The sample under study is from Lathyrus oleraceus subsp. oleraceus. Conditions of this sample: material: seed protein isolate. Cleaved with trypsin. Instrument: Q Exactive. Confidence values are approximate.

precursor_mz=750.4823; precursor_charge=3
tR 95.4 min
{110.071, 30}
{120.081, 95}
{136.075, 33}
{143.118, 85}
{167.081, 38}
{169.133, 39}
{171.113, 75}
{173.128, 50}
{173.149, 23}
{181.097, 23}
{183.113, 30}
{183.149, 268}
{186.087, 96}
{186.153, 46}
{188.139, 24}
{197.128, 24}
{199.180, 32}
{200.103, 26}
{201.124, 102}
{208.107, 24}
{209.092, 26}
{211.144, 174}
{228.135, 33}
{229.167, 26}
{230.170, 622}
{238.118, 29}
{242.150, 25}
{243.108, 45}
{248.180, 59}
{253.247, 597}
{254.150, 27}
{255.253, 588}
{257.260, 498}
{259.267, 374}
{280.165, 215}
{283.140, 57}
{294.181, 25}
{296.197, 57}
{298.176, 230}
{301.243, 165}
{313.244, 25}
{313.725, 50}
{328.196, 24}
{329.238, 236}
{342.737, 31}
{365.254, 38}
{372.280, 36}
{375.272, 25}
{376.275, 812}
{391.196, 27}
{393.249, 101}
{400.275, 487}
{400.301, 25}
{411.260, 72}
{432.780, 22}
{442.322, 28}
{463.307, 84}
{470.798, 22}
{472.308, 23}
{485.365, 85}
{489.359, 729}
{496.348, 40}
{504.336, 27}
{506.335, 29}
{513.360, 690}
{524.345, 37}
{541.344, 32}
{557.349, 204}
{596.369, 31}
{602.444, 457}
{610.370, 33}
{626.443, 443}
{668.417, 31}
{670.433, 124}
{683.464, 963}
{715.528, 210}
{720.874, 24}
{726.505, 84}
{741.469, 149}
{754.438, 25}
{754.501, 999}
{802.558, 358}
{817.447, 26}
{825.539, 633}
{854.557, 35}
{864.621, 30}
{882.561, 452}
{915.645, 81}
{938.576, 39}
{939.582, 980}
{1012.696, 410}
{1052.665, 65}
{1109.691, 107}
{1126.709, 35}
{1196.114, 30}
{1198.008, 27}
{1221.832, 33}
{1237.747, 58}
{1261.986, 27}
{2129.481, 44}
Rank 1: [TMT6plex]-VAILGAAGGIGQPLSLLLK[TMT6plex]
Confidence in the match: firm
Mods: a TMT 6/10/11-plex tag on the N-terminus and a TMT 6/10/11-plex tag on K19
Precursor mass error: -1.7 ppm
Explained intensity: 73%
Order taken from the database: none
Assigned peaks:
| m/z | ion |
|---|---|
| 143.12 | int. LG-CO |
| 171.11 | int. LG |
| 173.13 | int. LS-CO |
| 183.11 | int. LS-H2O |
| 183.15 | int. PL-CO |
| 186.09 | int. GQ |
| 200.10 | int. GAA |
| 201.12 | int. LS |
| 211.14 | int. PL |
| 228.14 | int. GGI |
| 230.17 | intact tag |
| 242.15 | int. LGA |
| 280.17 | int. PLS-H2O |
| 283.14 | int. GQP |
| 298.18 | int. PLS |
| 301.24 | a1 |
| 329.24 | b1 |
| 372.28 | a2 |
| 376.28 | y1 |
| 400.28 | b2 |
| 411.26 | int. PLSL |
| 485.37 | a3 |
| 489.36 | y2 |
| 513.36 | b3 |
| 524.35 | int. PLSLL |
| 602.44 | y3 |
| 626.44 | b4 |
| 683.46 | b5 |
| 715.53 | y4 |
| 726.51 | a6 |
| 754.50 | b6 |
| 802.56 | y5 |
| 825.54 | b7 |
| 882.56 | b8 |
| 915.65 | y6 |
| 939.58 | b9 |
| 1012.70 | y7 |
| 1052.67 | b10 |
| 1109.69 | b11 |
| 1237.75 | b12 |